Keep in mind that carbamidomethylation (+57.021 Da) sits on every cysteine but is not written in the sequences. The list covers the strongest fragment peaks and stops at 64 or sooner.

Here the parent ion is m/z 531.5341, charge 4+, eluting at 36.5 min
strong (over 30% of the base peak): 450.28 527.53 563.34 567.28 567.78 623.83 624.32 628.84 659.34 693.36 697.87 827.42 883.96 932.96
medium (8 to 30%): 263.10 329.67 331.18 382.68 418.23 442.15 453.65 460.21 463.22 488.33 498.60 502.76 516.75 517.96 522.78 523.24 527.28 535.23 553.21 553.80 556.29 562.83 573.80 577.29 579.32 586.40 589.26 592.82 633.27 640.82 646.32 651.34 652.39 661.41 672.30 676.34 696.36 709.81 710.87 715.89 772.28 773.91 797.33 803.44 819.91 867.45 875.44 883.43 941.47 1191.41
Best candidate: KLDLAYYHELALNEFRK
How sure: confident
Close rivals: none
Chemical formula: C99H151N25O27; Error: -6.5 ppm; Backbone bonds with an ion: 10 of 16; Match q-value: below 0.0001; Precursor neutral mass: 2122.107 Da; Residues the ladder does not order: K1-D3, A5-Y7, F15-K17
Peak annotations: 450.28 [y3]; 579.32 [y4]; 693.36 [y5]; 628.84 [y10++]; 827.42 [y13++]; 883.96 [y14++]; 867.45 [b7]; 502.76 [b8++]; 567.28 [b9++]; 623.83 [b10++]; 659.34 [b11++]; 715.89 [b12++]; 676.34 [y5-NH3]; 932.96 [y15-NH3++]; 527.28 [p-NH3++++]; 463.22 [internal-DLAY]; 535.23 [internal-AYYH]; 527.53 [p-NH3++++ 13C]; 624.32 [b10++ 13C]

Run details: Species of origin: Flavobacterium sp. F52. The sample: strain: DSM2064 (UW101); material: whole cells; medium: minimal A medium with xyloglucan. Proteins were cut into peptides with trypsin. Instrument for these spectra: Orbitrap Fusion.